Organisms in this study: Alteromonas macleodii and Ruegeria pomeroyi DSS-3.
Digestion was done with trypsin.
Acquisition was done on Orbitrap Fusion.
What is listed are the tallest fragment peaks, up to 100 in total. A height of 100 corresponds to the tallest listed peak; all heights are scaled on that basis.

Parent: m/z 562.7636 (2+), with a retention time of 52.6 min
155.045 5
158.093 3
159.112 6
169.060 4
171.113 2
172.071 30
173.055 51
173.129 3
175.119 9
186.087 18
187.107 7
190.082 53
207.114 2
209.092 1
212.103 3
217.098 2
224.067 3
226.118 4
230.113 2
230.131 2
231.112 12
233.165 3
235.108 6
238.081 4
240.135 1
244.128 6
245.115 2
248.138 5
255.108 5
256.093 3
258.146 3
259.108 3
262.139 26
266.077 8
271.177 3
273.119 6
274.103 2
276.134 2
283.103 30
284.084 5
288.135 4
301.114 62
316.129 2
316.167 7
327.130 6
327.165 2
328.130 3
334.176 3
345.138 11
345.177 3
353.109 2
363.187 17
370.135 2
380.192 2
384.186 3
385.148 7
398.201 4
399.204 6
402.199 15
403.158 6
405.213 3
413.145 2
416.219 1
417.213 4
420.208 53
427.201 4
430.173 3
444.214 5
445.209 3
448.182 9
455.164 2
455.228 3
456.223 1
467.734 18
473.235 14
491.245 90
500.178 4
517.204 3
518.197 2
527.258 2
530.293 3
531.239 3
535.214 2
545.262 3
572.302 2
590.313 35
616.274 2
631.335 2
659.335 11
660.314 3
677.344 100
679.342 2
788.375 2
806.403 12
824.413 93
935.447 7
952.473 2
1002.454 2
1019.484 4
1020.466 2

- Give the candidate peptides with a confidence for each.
  DGQFSVAGTDK [confident, 99%]

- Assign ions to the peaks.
  155.045 [b2-H2O]; 158.093 [internal GQ-CO]; 159.112 [internal SV-CO]; 171.113 [internal VA]; 173.055 [b2]; 186.087 [internal GQ]; 187.107 [internal SV]; 207.114 [internal FS-CO]; 212.103 [internal AGT-H2O]; 217.098 [internal FS-H2O]; 230.113 [internal AGT]; 235.108 [internal FS]; 240.135 [internal SVA-H2O]; 244.128 [y2-H2O]; 245.115 [y2-NH3]; 248.138 [internal QF-CO]; 256.093 [internal GTD-H2O]; 258.146 [internal SVA]; 262.139 [y2]; 273.119 [a3]; 274.103 [internal GTD]; 276.134 [internal QF]; 283.103 [b3-H2O]; 284.084 [b3-NH3]; 301.114 [b3]; 316.167 [internal FSV-H2O]; 334.176 [internal FSV]; 345.138 [internal AGTD]; 345.177 [y3-H2O]; 363.187 [y3]; 402.199 [y4-H2O]; 405.213 [internal FSVA]; 420.208 [y4]; 430.173 [b4-H2O]; 448.182 [b4]; 467.734 [y9-H2O++]; 473.235 [y5-H2O]; 491.245 [y5]; 517.204 [b5-H2O]; 535.214 [b5]; 572.302 [y6-H2O]; 590.313 [y6]; 616.274 [b6-H2O]; 659.335 [y7-H2O]; 660.314 [y7-NH3]; 677.344 [y7]; 806.403 [y8-H2O]; 824.413 [y8]; 935.447 [y9-NH3]; 952.473 [y9]